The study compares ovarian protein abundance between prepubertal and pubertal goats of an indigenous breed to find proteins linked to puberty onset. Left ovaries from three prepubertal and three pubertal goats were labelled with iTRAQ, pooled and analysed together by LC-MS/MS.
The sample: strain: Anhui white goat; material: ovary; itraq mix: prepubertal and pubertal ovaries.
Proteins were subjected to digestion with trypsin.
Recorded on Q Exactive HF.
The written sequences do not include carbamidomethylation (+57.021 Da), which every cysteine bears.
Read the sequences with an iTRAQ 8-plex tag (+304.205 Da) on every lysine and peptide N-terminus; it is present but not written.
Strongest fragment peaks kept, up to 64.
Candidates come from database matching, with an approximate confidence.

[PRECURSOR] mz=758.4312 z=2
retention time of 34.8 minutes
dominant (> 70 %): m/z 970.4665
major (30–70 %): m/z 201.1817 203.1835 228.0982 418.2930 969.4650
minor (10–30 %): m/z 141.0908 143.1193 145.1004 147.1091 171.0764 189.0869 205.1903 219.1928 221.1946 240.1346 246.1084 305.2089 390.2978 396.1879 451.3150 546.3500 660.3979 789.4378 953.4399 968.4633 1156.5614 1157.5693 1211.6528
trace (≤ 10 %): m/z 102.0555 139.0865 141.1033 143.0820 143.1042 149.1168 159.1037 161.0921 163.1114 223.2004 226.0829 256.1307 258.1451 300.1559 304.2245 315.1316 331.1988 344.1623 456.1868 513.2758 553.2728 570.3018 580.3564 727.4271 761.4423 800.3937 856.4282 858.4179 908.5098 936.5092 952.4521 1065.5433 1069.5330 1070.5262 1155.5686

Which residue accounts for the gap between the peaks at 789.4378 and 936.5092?
Difference 147.0714, in line with phenylalanine (F) (residue mass 147.0684).

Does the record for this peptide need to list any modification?
Modifications to report: none.

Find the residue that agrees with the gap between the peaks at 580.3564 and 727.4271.
Taking the difference yields 147.0707, in agreement with phenylalanine (F), residue mass 147.0684.

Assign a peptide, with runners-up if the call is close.
IQNEFEK
How sure: 90%
Lower-ranked matches: n/a

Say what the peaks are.
imm. E at 102.0555; tag ion at 305.2089; a(1) at 390.2978; b(1) at 418.2930; y(1) at 451.3150; b(2) at 546.3500; y(2) at 580.3564; b(3) at 660.3979; y(3) at 727.4271; a(4) at 761.4423; b(4) at 789.4378; a(5) at 908.5098; b(5) at 936.5092; b(6) at 1065.5433

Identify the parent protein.
Splicing factor 3a subunit 3 (SF3A3, A0A452FFE9), residues 213 to 219; the same sequence is also encoded elsewhere (other genes: 1).

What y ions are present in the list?
y1, y2 and y3.

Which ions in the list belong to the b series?
b1, b2, b3, b4, b5 and b6.

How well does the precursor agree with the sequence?
By calculation the m/z is 758.4350, which means an error of -5.0 ppm.